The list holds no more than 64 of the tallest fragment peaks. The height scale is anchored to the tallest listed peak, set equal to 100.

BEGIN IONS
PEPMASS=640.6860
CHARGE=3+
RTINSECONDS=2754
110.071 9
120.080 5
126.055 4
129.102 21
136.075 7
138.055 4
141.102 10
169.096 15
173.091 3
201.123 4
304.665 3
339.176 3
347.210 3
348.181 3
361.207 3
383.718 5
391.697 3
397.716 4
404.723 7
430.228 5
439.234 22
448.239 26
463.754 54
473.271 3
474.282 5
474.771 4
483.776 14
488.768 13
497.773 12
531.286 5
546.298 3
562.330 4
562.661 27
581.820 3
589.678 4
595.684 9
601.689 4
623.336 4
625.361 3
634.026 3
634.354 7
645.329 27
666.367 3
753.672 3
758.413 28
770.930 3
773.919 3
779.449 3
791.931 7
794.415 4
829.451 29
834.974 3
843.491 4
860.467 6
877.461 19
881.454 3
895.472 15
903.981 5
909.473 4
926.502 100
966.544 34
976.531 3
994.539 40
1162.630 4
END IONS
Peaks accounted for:
531.29 → y4
645.33 → y5 +N
758.41 → y6 +I
829.45 → y7 +A
926.50 → y8 +P
463.75 → y8²⁺
791.93 → y14²⁺
860.47 → y15²⁺ +H
903.98 → y16²⁺ +S
201.12 → b2 +LS
304.67 → b5²⁺ +HNR
361.21 → b6²⁺ +I
404.72 → b7²⁺ +S
895.47 → b8 +S
448.24 → b8²⁺
994.54 → b9 +V
497.77 → b9²⁺
546.30 → b10²⁺ +P
1162.63 → b11 +A
581.82 → b11²⁺
909.47 → y8-NH3
877.46 → b8-H2O
439.23 → b8-H2O²⁺
976.53 → b9-H2O
488.77 → b9-H2O²⁺
966.54 → a9
141.10 → int PA-CO
169.10 → int PA
666.37 → int PAINNR
110.07 → H immonium
Peptide: LSHNRISSVPAINNRLE
Estimated confidence: secure
Modified residues: none
Monoisotopic mass: 1919.0337 Da
Backbone bonds with an ion: 12 of 16

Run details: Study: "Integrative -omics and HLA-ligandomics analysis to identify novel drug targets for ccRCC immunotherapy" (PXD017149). Organism of origin: Homo sapiens. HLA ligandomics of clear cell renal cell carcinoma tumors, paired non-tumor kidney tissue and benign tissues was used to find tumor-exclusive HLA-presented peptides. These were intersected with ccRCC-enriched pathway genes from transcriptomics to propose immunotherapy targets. Conditions of this sample: material: tumor tissue; clinical group: clear cell renal cell carcinoma; extract: HLA class II peptides (Tü39 and L243 immunoprecipitation). The peptides were not produced by a protease digestion step. Fragmentation was carried out by HCD, with LTQ Orbitrap as the instrument.